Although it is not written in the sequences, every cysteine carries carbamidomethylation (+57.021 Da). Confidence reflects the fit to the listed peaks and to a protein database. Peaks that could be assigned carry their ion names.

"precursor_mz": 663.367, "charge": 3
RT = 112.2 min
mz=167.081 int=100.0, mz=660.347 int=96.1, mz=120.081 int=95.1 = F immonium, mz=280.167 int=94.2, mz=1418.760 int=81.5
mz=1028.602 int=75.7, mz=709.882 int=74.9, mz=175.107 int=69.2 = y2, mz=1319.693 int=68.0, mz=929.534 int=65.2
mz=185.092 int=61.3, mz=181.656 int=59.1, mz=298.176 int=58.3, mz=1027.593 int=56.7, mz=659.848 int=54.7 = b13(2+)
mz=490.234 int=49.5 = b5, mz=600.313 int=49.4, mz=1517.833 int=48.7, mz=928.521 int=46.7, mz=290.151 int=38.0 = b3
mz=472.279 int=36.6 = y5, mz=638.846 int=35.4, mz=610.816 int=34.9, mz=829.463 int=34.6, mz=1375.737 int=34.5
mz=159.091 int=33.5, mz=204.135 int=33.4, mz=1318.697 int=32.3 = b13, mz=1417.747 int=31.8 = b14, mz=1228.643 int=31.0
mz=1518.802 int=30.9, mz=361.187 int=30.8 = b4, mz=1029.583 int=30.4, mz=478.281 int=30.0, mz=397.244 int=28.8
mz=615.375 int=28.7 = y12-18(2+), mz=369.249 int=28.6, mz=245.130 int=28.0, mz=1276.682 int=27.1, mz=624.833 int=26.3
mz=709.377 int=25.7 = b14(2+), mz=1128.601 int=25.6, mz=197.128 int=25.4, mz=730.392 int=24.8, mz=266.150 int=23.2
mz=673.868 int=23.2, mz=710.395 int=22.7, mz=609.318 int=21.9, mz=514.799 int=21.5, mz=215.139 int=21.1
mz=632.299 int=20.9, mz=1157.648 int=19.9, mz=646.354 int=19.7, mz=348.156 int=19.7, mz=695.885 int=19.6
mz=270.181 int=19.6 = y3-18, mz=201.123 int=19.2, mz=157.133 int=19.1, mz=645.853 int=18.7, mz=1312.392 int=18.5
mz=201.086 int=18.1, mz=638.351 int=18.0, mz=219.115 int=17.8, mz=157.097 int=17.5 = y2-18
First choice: AAFAEPGPHLIDVVVPSLVG
Match probability: 90%
Mods: none
Elemental formula: C93H146N22O26
Bonds covered: 7 of 19
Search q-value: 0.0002
From protein: Putative acetolactate synthase large subunit IlvX (ilvX, O53554)
Precursor neutral mass: 1987.079 Da
Order not shown by the fragments: A1-F3, P6-V13, P16-L18, V19-G20

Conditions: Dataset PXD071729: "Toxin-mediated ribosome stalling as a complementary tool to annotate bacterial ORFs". Source organism: Mycobacterium tuberculosis H37Rv. The study uses induction of the ribosome-stalling toxin VapC4 in Mycobacterium tuberculosis to find newly synthesized proteins and help annotate open reading frames. A vapC4 expression plasmid was induced (or not) with anhydrotetracycline in a parental strain and a vapBC4 deletion strain, and nascent proteins were labelled and enriched. Protease used: trypsin. Spectra from Orbitrap Eclipse.